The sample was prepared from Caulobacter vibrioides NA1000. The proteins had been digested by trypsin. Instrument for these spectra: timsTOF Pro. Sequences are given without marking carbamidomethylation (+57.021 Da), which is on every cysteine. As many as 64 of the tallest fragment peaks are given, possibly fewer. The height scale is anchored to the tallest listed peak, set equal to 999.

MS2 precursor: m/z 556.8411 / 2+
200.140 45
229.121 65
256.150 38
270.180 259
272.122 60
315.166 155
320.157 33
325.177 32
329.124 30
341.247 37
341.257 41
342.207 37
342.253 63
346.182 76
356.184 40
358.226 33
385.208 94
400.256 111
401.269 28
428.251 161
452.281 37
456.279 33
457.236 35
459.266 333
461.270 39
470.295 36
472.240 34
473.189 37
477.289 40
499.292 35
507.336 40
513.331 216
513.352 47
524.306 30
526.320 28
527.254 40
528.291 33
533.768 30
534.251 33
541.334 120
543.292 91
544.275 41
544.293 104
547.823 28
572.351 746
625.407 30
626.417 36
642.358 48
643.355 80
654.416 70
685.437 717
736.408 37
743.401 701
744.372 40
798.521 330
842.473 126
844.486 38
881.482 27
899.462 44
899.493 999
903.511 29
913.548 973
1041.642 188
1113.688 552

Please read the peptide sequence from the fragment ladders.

The precursor has m/z 556.8411 and charge 2+, which gives a neutral mass of 1111.668 Da.

With water plus a proton (19.018) as the starting point, the y ladder from the C-terminus reads:
y ion 346.182: +327.164 = an unassigned stretch
y ion 459.266: +113.084 = L/I
y ion 572.351: +113.085 = L/I
y ion 685.437: +113.086 = L/I
y ion 798.521: +113.084 = L/I
y ion 913.548: +115.027 = D
y ion 1041.642: +128.094 = K
Final y -> MH+: 71.03 = A

b ions: N-terminus first, starting mass one proton (1.007):
b2 200.140: +199.133 = a gap consistent with A + K
b3 315.166: +115.026 = D
b4 428.251: +113.085 = L/I
b5 541.334: +113.083 = L/I
b6 654.416: +113.082 = L/I

From these steps alone: AKDLLLL(327.164 Da). L is written for L/I.

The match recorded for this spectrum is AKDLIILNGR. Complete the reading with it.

NGR weighs 327.166, for the gap of 327.164.
Its calculated mass is 1111.671 Da, and the precursor gives 1111.668.

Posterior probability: 0.99
Ion assignments:
346.182: y3
459.266: y4
572.351: y5
685.437: y6
798.521: y7
913.548: y8
1041.642: y9
200.140: b2
315.166: b3
428.251: b4
541.334: b5
654.416: b6
524.306: b5-NH3
461.270: b9-NH3++
400.256: a4
Apparently also in the isolation window: VIGVTVAEAPR (2+), giving b3 270.180, b5 470.295, y5 543.292, y6 642.358, y7 743.401, y8 842.473, y9 899.493